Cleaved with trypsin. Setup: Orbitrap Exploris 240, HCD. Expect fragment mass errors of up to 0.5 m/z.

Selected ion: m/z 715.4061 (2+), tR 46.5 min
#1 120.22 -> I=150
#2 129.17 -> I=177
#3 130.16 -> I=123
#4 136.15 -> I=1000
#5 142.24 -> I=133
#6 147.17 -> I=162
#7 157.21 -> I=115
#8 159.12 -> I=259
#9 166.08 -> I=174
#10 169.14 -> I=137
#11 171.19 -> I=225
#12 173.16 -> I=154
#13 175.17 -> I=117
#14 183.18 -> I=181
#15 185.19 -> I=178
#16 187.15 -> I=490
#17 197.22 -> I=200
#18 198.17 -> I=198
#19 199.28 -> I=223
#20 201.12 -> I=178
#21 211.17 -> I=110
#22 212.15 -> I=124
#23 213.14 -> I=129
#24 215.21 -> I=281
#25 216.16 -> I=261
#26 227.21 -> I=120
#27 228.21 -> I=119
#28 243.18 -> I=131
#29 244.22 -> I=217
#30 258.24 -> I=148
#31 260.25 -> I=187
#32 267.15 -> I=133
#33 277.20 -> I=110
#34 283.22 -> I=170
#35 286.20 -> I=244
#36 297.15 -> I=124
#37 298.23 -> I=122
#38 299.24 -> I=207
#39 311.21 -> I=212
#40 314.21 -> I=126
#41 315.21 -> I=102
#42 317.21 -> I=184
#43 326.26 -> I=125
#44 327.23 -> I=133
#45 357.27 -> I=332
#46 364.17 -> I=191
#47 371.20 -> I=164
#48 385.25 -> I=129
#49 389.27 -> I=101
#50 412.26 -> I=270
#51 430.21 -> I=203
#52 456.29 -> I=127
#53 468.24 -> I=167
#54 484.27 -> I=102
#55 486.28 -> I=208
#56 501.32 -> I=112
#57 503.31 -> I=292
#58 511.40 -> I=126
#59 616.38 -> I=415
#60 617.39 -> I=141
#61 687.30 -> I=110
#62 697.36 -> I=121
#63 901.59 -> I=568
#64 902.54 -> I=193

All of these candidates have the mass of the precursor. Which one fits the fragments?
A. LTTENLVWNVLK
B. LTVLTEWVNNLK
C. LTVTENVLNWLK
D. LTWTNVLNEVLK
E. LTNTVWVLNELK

Selected: E, LTNTVWVLNELK.

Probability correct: 0.99
Peak labels: 129.17 is y1-H2O, 147.17 is y1, 159.12 is immonium W, 187.15 is a2, 197.22 is b2-H2O, 215.21 is b2, 243.18 is y2-NH3, 260.25 is y2, 311.21 is b3-H2O, 389.27 is y3, 412.26 is b4-H2O, 430.21 is b4, 486.28 is y4-NH3, 501.32 is a5, 503.31 is y4, 511.40 is b5-H2O, 616.38 is y5, 617.39 is y5 13C, 697.36 is b6-H2O, 901.59 is y7, 902.54 is y7 13C